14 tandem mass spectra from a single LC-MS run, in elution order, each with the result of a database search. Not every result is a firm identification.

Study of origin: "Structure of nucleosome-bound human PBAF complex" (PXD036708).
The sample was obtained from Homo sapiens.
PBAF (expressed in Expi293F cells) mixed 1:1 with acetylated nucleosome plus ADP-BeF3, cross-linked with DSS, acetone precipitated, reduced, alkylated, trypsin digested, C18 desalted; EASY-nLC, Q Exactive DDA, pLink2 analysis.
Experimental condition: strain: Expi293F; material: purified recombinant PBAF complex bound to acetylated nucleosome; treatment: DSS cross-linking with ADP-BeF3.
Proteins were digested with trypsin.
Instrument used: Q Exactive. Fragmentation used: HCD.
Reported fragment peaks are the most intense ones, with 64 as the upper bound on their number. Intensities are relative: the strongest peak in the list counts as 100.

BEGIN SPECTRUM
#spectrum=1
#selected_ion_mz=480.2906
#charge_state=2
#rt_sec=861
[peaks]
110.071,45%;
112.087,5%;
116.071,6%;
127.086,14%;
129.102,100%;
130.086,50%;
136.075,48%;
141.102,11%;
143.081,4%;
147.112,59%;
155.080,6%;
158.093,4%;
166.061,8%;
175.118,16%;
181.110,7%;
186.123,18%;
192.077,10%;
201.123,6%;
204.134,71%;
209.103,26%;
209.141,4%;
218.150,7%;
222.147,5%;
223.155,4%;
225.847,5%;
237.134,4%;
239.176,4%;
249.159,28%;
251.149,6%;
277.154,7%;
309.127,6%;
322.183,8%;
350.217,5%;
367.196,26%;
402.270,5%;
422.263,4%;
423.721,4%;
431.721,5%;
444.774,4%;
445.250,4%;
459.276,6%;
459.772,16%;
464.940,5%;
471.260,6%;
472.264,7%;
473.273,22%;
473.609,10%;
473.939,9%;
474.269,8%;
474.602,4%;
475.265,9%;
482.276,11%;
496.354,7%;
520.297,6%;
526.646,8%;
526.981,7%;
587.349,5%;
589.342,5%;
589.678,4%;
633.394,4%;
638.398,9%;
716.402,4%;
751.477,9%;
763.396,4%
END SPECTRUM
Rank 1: AHIHVVGVK, 98%
Mods: none
Precursor neutral mass: 958.567 Da
Specificity: one end was not made by the enzyme
Assigned peaks: 147.112 y1, 402.270 y4, 638.398 y6, 751.477 y7, 444.774 y8++, 209.103 b2, 322.183 b3, 129.102 y1-H2O, 130.086 y1-NH3, 181.110 a2, 350.217 internal IHV, 110.071 imm(H)

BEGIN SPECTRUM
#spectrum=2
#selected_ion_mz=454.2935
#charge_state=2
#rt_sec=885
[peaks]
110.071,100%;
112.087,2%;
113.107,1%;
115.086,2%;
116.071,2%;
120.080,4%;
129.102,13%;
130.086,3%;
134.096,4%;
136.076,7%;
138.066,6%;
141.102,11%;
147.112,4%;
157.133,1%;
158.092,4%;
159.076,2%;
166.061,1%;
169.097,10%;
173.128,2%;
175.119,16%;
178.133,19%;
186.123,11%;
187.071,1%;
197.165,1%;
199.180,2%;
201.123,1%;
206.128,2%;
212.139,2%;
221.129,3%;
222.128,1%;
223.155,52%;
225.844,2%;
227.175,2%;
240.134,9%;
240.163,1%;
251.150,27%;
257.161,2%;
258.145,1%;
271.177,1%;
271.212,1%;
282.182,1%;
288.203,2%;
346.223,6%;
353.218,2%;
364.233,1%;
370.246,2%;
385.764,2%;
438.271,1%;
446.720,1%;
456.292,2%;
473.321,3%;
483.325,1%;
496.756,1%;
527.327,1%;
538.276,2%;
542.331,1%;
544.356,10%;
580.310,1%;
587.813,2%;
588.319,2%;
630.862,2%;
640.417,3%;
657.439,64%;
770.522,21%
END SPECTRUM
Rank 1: HILAK(cam)IR, 75%
Precursor neutral mass: 906.572 Da
Assigned peaks: 175.119 y1, 288.203 y2, 473.321 y3, 544.356 y4, 657.439 y5, 770.522 y6, 385.764 y6++, 251.150 b2, 364.233 b3, 158.092 y1-NH3, 271.177 y2-NH3, 456.292 y3-NH3, 527.327 y4-NH3, 640.417 y5-NH3, 346.223 b3-H2O, 223.155 a2, 199.180 internal IL-CO, 227.175 internal IL, 257.161 internal AK(cam), 370.246 internal LAK(cam), 483.325 internal ILAK(cam), 110.071 imm(H), 112.087 imm(R-NH3)

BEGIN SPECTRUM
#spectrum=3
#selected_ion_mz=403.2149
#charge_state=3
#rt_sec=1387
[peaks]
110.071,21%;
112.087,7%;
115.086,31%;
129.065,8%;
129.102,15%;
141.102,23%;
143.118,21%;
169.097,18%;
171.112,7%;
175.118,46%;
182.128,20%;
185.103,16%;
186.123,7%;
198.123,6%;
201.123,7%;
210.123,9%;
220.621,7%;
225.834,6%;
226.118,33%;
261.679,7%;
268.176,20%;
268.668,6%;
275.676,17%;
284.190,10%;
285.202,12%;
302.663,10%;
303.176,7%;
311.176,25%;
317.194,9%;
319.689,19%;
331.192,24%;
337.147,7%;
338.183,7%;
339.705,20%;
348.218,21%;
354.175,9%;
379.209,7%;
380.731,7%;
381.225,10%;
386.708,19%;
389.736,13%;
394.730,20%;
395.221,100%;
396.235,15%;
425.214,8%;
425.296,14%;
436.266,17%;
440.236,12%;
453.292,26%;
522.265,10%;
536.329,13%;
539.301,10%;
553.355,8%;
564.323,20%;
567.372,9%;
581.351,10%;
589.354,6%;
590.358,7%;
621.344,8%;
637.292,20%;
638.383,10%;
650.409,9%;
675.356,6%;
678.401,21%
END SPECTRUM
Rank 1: QVQS(-h2o)LMVHQR, 35%
Precursor neutral mass: 1206.623 Da
Assigned peaks: 175.118 y1, 303.176 y2, 440.236 y3, 220.621 y3++, 539.301 y4, 425.214 b4, 210.123 b2-H2O, 338.183 b3-H2O, 110.071 imm(H), 112.087 imm(R-NH3)

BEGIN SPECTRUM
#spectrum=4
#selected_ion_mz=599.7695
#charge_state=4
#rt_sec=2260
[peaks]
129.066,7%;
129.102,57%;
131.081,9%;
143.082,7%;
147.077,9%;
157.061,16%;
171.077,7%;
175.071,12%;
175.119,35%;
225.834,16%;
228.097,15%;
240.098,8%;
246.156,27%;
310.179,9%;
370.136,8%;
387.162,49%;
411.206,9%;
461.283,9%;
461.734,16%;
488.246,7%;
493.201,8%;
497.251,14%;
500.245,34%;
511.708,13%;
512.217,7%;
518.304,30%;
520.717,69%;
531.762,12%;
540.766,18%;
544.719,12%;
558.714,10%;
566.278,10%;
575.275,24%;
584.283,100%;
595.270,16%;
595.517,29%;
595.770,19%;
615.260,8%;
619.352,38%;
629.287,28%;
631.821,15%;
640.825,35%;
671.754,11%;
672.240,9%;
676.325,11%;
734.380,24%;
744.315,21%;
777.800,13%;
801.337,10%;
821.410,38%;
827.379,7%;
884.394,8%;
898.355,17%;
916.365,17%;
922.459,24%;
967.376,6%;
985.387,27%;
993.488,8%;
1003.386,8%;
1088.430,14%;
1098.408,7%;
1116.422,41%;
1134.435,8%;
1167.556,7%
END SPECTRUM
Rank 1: RDDIEDGDS(-h2o)MISSATSDTGSAKR, 45%; alternatively RDDIEDGD(-h2o)SMISSATSDTGSAKR, 45%
Precursor neutral mass: 2395.049 Da
Assigned peaks (best match): 175.119 y1, 461.283 y4, 518.304 y5, 619.352 y6, 310.179 y6++, 734.380 y7, 821.410 y8, 411.206 y8++, 922.459 y9, 461.734 y9++, 993.488 y10, 497.251 y10++, 540.766 y11++, 1167.556 y12, 584.283 y12++, 640.825 y13++, 884.394 y18++, 387.162 b3, 500.245 b4, 629.287 b5, 744.315 b6, 801.337 b7, 916.365 b8, 985.387 b9, 493.201 b9++, 1116.422 b10, 558.714 b10++, 615.260 b11++, 488.246 y10-H2O++, 531.762 y11-H2O++, 575.275 y12-H2O++, 631.821 y13-H2O++, 370.136 b3-NH3, 898.355 b8-H2O, 967.376 b9-H2O, 1098.408 b10-H2O, 1088.430 a10, 595.270 precursor-H2O++++, 595.517 precursor-NH3++++, 147.077 internal SS-CO, 157.061 internal SS-H2O, 175.071 internal SS, 595.770 precursor-NH3++++ iso1

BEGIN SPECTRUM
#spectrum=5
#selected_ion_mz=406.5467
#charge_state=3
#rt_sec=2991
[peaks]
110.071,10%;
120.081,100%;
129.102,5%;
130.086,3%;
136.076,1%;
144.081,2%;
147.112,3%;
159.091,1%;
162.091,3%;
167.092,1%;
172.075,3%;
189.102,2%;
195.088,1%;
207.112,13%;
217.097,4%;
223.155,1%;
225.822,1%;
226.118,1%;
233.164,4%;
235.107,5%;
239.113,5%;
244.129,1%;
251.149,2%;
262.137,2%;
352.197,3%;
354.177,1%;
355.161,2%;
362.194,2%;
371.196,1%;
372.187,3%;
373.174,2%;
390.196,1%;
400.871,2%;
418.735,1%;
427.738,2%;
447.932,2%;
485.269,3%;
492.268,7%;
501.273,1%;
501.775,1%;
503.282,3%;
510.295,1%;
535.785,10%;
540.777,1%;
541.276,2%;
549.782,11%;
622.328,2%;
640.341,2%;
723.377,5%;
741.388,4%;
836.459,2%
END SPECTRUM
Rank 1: not identified
Precursor neutral mass: 1216.618 Da

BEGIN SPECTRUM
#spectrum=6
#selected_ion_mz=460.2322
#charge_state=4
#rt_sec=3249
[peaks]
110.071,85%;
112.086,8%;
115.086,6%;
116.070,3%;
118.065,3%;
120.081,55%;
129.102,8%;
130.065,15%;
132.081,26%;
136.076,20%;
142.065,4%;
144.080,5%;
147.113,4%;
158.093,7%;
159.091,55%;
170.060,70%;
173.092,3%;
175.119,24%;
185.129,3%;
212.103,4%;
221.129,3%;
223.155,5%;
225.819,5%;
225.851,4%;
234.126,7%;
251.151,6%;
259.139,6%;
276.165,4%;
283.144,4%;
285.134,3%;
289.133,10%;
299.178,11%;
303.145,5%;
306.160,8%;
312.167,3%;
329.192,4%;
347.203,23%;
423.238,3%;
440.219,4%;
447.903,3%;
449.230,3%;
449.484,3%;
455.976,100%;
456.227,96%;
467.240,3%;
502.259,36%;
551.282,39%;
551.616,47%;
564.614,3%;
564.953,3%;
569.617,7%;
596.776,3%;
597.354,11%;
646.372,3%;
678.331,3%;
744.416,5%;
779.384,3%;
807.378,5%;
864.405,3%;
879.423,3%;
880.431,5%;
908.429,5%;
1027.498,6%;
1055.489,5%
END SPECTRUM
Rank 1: WFYRPNETFHLATR, 99%
Mods: none
Precursor neutral mass: 1836.900 Da
Specificity: one end was not made by the enzyme
Assigned peaks: 175.119 y1, 276.165 y2, 347.203 y3, 597.354 y5, 299.178 y5++, 744.416 y6, 423.238 y7++, 447.903 y11+++, 502.259 y12+++, 551.282 y13+++, 864.405 b6, 158.093 y1-NH3, 259.139 y2-NH3, 329.192 y3-H2O, 306.160 a2, 455.976 precursor-NH3++++, 173.092 internal AT, 185.129 internal LA, 212.103 internal PN, 223.155 internal HL-CO, 251.151 internal HL, 285.134 internal FH, 467.240 internal FYR, 110.071 imm(H), 112.086 imm(R-NH3), 120.081 imm(F), 136.076 imm(Y), 159.091 imm(W), 456.227 precursor-NH3++++ iso1, 551.616 y13+++ iso1

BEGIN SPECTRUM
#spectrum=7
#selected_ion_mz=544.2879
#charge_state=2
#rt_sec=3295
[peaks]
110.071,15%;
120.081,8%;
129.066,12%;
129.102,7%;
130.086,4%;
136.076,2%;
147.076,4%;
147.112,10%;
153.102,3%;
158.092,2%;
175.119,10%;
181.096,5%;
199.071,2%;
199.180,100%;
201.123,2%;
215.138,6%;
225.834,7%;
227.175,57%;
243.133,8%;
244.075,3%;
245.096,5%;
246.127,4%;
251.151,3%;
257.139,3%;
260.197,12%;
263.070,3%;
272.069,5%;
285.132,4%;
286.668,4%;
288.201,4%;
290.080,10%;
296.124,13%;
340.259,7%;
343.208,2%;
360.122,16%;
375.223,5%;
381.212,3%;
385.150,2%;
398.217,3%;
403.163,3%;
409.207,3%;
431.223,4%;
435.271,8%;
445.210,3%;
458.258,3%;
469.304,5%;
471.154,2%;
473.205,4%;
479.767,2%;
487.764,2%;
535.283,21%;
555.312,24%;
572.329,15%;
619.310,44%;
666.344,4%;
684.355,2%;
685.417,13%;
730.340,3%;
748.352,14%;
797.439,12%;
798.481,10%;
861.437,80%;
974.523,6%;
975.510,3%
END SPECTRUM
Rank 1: EC(cam)ILHFLR, 99%
Mods: carbamidomethylation on C2
Precursor neutral mass: 1086.561 Da
Specificity: one end was not made by the enzyme
Assigned peaks: 175.119 y1, 288.201 y2, 435.271 y3, 572.329 y4, 286.668 y4++, 685.417 y5, 343.208 y5++, 479.767 y7++, 290.080 b2, 403.163 b3, 158.092 y1-NH3, 272.069 b2-H2O, 385.150 b3-H2O, 535.283 precursor-H2O++, 398.217 internal LHF, 110.071 imm(H), 120.081 imm(F)

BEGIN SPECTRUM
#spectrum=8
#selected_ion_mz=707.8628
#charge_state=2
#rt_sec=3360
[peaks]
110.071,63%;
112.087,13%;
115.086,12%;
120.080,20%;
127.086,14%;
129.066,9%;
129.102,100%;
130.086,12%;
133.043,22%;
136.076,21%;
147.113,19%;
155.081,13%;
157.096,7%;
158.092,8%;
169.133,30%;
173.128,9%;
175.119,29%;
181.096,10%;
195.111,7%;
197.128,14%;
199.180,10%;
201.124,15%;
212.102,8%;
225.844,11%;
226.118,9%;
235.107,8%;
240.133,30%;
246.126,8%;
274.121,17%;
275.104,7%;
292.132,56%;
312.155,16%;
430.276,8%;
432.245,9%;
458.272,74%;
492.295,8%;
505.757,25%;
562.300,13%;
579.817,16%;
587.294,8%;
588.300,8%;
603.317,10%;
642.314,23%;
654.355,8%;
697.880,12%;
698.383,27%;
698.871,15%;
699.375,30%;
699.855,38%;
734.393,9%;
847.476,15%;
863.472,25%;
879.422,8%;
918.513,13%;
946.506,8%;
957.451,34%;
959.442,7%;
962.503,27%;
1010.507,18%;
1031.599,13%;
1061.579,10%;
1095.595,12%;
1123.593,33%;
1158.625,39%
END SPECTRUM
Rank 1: LSTRPPPNM(ox)IC(cam)L, 99%
Mods: oxidation on M9 and carbamidomethylation on C11
Precursor neutral mass: 1413.711 Da
Specificity: one end was not made by the enzyme
Assigned peaks: 292.132 y2, 957.451 y8, 201.124 b2, 458.272 b4, 863.472 b8, 432.245 b8++, 1010.507 b9, 505.757 b9++, 1123.593 b10, 562.300 b10++, 642.314 b11++, 274.121 y2-H2O, 946.506 b9-CH4SO, 173.128 a2, 430.276 a4, 1095.595 a10, 112.087 imm(R-NH3), 133.043 imm(C(cam))

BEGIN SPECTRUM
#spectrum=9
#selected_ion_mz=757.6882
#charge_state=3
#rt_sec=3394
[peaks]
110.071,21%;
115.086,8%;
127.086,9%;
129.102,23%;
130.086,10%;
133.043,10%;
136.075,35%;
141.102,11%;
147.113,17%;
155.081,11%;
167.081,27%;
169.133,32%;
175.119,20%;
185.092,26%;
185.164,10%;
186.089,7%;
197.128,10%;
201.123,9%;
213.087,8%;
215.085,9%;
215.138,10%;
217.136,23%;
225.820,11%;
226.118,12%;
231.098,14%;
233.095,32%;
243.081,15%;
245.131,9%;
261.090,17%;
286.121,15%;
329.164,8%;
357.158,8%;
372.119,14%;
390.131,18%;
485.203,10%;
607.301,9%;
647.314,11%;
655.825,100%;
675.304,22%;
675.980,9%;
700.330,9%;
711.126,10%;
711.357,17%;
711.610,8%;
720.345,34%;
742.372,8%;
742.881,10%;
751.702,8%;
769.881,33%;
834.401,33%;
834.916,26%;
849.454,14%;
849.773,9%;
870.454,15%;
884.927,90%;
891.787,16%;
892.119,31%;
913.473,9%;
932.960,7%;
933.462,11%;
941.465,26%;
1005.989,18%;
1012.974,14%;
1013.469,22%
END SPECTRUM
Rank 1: EMEITEVEPPGRLDSSTQD(-h2o)R, 25%; alternatively EMEITEVEPPGRLDSST(-h2o)QDR, 25%; alternatively EMEITEVEPPGRLDS(-h2o)STQDR, 20%; alternatively EMEITEVEPPGRLDSS(-h2o)TQDR, 20%
Precursor neutral mass: 2270.043 Da
Assigned peaks (best match): 175.119 y1, 675.304 y6, 607.301 y11++, 655.825 y12++, 720.345 y13++, 769.881 y14++, 834.401 y15++, 884.927 y16++, 941.465 y17++, 1005.989 y18++, 261.090 b2, 390.131 b3, 647.314 y12-NH3++, 932.960 y17-NH3++, 243.081 b2-H2O, 372.119 b3-H2O, 485.203 b4-H2O, 233.095 a2, 127.086 internal PG-CO, 155.081 internal PG, 197.128 internal IT-H2O, 213.087 internal TE-H2O, 215.138 internal IT, 231.098 internal TE, 933.462 y17-NH3++ iso1

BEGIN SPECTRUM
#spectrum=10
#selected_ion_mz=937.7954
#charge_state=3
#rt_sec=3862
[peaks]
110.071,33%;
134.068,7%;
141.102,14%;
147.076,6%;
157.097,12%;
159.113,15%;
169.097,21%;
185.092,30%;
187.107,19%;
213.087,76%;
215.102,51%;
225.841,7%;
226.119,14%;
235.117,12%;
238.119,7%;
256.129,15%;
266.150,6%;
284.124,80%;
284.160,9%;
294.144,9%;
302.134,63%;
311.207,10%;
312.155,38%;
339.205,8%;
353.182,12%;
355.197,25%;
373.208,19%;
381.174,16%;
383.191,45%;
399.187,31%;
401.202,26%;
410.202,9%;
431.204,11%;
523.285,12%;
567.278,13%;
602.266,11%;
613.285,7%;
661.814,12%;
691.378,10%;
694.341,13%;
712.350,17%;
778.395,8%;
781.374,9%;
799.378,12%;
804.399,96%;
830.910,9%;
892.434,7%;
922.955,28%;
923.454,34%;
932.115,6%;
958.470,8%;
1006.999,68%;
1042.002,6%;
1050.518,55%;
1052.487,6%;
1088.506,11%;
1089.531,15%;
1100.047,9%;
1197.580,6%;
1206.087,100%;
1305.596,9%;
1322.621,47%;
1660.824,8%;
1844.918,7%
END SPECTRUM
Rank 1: VDSVPDVSPAPSPAGIPHGSQTIGNHFQ, 99%
Mods: none
Precursor neutral mass: 2810.364 Da
Specificity: one end was not made by the enzyme
Assigned peaks: 147.076 y1, 294.144 y2, 431.204 y3, 602.266 y5, 1088.506 y10, 1322.621 y12, 661.814 y12++, 1660.824 y16, 830.910 y16++, 1844.918 y18, 922.955 y18++, 958.470 y19++, 1006.999 y20++, 1050.518 y21++, 1100.047 y22++, 1206.087 y24++, 215.102 b2, 302.134 b3, 401.202 b4, 613.285 b6, 712.350 b7, 799.378 b8, 1305.596 y12-NH3, 1042.002 y21-NH3++, 1197.580 y24-NH3++, 284.124 b3-H2O, 383.191 b4-H2O, 694.341 b7-H2O, 781.374 b8-H2O, 187.107 a2, 373.208 a4, 932.115 precursor-NH3+++, 141.102 internal PA-CO, 157.097 internal SP-CO, 169.097 internal PA, 185.092 internal SP, 213.087 internal PD, 226.119 internal PAG, 235.117 internal PH, 238.119 internal SPA-H2O, 256.129 internal SPA, 266.150 internal PAP, 284.160 internal SVP, 312.155 internal VPD, 339.205 internal PAGI, 353.182 internal SPAP, 355.197 internal VSPA, 399.187 internal DSVP, 410.202 internal PSPAG, 523.285 internal PSPAGI, 567.278 internal PDVSPA, 110.071 imm(H), 923.454 y18++ iso1

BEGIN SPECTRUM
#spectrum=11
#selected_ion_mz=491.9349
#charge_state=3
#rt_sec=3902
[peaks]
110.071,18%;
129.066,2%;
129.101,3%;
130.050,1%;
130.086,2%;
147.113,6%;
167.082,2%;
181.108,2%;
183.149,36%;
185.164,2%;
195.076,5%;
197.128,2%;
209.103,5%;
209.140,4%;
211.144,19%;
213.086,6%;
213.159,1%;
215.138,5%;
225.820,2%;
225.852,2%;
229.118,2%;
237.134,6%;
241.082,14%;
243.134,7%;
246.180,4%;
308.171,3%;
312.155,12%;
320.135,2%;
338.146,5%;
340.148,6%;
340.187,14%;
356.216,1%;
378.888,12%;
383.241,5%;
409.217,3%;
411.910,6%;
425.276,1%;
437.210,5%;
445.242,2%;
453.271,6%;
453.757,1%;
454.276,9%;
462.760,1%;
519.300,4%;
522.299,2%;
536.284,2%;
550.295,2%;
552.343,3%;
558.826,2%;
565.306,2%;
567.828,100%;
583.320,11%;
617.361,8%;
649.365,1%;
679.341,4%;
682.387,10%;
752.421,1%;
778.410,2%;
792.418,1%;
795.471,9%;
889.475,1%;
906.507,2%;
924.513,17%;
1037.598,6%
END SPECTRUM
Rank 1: EE(-h2o)VPLELVEAHVK, 55%; alternatively E(-h2o)EVPLELVEAHVK, 35%
Precursor neutral mass: 1472.783 Da
Assigned peaks (best match): 147.113 y1, 246.180 y2, 383.241 y3, 454.276 y4, 583.320 y5, 682.387 y6, 795.471 y7, 924.513 y8, 462.760 y8++, 1037.598 y9, 519.300 y9++, 567.828 y10++, 378.888 y10+++, 617.361 y11++, 411.910 y11+++, 241.082 b2, 340.148 b3, 792.418 b7, 129.101 y1-H2O, 130.086 y1-NH3, 565.306 y5-H2O, 906.507 y8-H2O, 453.757 y8-H2O++, 558.826 y10-H2O++, 213.086 a2, 312.155 a3, 181.108 internal AH-CO, 183.149 internal PL-CO, 185.164 internal LV-CO, 197.128 internal VP, 209.103 internal AH, 209.140 internal HV-CO, 211.144 internal PL, 213.159 internal LV, 215.138 internal LE-CO, 229.118 internal VE, 237.134 internal HV, 243.134 internal LE, 308.171 internal AHV, 320.135 internal EAH-H2O, 338.146 internal EAH, 340.187 internal PLE, 356.216 internal LEL, 437.210 internal VEAH, 453.271 internal PLEL, 110.071 imm(H)

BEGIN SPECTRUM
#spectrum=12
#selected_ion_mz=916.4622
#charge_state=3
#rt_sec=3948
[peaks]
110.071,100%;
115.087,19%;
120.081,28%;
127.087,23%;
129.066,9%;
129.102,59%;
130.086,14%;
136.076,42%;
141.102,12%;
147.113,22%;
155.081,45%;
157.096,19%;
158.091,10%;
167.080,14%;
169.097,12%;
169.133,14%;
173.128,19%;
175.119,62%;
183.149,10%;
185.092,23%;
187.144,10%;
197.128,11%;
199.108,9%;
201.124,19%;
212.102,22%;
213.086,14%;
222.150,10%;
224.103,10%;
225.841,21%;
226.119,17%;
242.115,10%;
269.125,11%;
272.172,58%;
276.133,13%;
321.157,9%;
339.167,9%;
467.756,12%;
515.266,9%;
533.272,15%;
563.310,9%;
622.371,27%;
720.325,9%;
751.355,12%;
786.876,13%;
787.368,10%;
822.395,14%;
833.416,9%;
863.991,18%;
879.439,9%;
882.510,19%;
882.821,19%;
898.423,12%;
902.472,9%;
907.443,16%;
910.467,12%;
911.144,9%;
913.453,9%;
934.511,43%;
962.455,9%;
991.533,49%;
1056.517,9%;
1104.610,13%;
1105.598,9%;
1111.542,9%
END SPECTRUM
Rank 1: FQSVAPSGGAGASGGAGAAAALGPGGTPGPPVR, 60%
Precursor neutral mass: 2746.365 Da
Assigned peaks: 175.119 y1, 622.371 y6, 934.511 y10, 467.756 y10++, 991.533 y11, 1104.610 y12, 276.133 b2, 533.272 b5, 158.091 y1-NH3, 515.266 b5-H2O, 910.467 precursor-H2O+++, 212.102 internal GPG, 224.103 internal PSG-H2O, 242.115 internal PSG, 269.125 internal GPGG, 120.081 imm(F)

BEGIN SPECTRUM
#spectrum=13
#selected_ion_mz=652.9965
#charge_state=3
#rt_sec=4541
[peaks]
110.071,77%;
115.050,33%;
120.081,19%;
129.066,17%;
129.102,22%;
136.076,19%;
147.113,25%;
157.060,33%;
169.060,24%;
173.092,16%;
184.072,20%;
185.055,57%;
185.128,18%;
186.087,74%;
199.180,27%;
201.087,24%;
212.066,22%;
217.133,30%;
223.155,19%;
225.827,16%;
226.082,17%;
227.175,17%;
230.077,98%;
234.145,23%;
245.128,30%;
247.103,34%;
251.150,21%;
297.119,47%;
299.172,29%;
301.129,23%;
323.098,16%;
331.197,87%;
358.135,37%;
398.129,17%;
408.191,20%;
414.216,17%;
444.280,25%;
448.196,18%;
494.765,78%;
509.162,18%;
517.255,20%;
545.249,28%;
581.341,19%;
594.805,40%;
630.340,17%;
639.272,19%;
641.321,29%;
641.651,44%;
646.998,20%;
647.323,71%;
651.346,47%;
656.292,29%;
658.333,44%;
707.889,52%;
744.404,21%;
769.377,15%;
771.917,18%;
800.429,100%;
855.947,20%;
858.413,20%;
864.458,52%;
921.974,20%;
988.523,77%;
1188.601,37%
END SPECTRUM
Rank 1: NN(deam)QGQLIAEPFYHLPSK, 80%; alternatively N(deam)NQGQLIAEPFYHLPSK, 20%
Precursor neutral mass: 1955.968 Da
Assigned peaks (best match): 147.113 y1, 234.145 y2, 331.197 y3, 444.280 y4, 581.341 y5, 744.404 y6, 988.523 y8, 494.765 y8++, 1188.601 y10, 594.805 y10++, 651.346 y11++, 707.889 y12++, 771.917 y13++, 800.429 y14++, 864.458 y15++, 921.974 y16++, 230.077 b2, 358.135 b3, 656.292 b6, 769.377 b7, 129.102 y1-H2O, 855.947 y15-NH3++, 212.066 b2-H2O, 398.129 b4-NH3, 639.272 b6-NH3, 646.998 precursor-H2O+++, 647.323 precursor-NH3+++, 173.092 internal AE-CO, 185.128 internal IA, 186.087 internal QG, 199.180 internal LI-CO, 201.087 internal AE, 217.133 internal PF-CO, 223.155 internal HL-CO, 227.175 internal LI, 245.128 internal PF, 251.150 internal HL, 299.172 internal GQL, 301.129 internal YH, 408.191 internal PFY, 448.196 internal FYH, 545.249 internal PFYH, 658.333 internal PFYHL, 110.071 imm(H), 120.081 imm(F), 136.076 imm(Y)

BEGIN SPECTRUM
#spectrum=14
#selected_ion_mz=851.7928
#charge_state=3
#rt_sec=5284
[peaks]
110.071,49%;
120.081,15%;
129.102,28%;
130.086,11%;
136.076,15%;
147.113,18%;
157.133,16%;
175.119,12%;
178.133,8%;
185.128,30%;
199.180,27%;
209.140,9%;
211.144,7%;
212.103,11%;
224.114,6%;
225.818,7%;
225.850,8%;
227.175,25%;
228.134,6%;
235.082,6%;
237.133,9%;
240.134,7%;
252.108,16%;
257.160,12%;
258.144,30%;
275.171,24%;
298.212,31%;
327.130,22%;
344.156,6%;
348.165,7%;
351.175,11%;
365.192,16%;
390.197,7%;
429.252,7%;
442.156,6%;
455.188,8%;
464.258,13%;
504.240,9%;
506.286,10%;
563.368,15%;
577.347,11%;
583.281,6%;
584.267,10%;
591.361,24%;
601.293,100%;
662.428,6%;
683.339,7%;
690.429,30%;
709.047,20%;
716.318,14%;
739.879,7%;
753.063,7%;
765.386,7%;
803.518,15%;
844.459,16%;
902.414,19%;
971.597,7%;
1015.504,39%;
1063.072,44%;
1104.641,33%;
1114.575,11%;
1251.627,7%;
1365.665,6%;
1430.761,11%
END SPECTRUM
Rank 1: ALLMPPEPIIINHVISVDPNDQK, 99%
Mods: none
Precursor neutral mass: 2552.357 Da
Specificity: one end was not made by the enzyme
Assigned peaks: 147.113 y1, 275.171 y2, 390.197 y3, 504.240 y4, 601.293 y5, 716.318 y6, 902.414 y8, 1015.504 y9, 1114.575 y10, 1251.627 y11, 1365.665 y12, 683.339 y12++, 739.879 y13++, 1063.072 y19++, 185.128 b2, 298.212 b3, 429.252 b4, 129.102 y1-H2O, 130.086 y1-NH3, 257.160 y2-H2O, 258.144 y2-NH3, 583.281 y5-H2O, 584.267 y5-NH3, 844.459 y15-NH3++, 157.133 a2, 199.180 internal LL-CO, 209.140 internal HV-CO, 211.144 internal PI, 212.103 internal PN, 224.114 internal NH-CO, 227.175 internal LL, 228.134 internal IN, 237.133 internal HV, 252.108 internal NH, 327.130 internal DPN, 351.175 internal NHV, 365.192 internal INH, 442.156 internal DPND, 455.188 internal PNDQ, 464.258 internal INHV, 110.071 imm(H)